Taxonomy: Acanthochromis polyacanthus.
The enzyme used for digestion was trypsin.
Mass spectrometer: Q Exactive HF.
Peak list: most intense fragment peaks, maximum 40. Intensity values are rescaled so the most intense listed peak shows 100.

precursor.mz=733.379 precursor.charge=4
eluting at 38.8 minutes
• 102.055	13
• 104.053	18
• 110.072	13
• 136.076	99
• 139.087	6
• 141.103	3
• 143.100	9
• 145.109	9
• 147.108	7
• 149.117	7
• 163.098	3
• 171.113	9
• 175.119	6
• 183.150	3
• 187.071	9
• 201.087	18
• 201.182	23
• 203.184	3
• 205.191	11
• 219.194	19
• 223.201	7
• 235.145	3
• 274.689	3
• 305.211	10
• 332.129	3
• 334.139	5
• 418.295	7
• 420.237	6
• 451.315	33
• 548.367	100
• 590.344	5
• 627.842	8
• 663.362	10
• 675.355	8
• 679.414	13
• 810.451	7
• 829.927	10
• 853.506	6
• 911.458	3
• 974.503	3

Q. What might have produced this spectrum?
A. [iTRAQ8plex]-DAVTHNQLAAFGEYVAEMMPK[iTRAQ8plex]
Estimated probability: 0.99

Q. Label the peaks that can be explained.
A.
102.055  imm. E
104.053  imm. M
110.072  imm. H
136.076  imm. Y
171.113  internal AV
187.071  internal GE
201.087  internal AE
274.689  y2^2
305.211  whole tag
332.129  internal AEM
334.139  internal FGE
420.237  b1
451.315  y1
548.367  y2
590.344  b3
627.842  b9^2
663.362  b10^2
679.414  y3
810.451  y4
829.927  b13^2
911.458  b14^2

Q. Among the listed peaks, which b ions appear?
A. b1, b3, b9, b10, b13 and b14.

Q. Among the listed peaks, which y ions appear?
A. y1, y2, y3 and y4.

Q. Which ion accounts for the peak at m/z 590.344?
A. The ion b3 gives the peak at m/z 590.344; it corresponds to the first 3 residues (DAV), charge 1+.

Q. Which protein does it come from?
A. NADH dehydrogenase [ubiquinone] iron-sulfur protein 3, mitochondrial (A0A3Q1G5C4), residues 47 to 67; it is shared, with other genes numbering 1.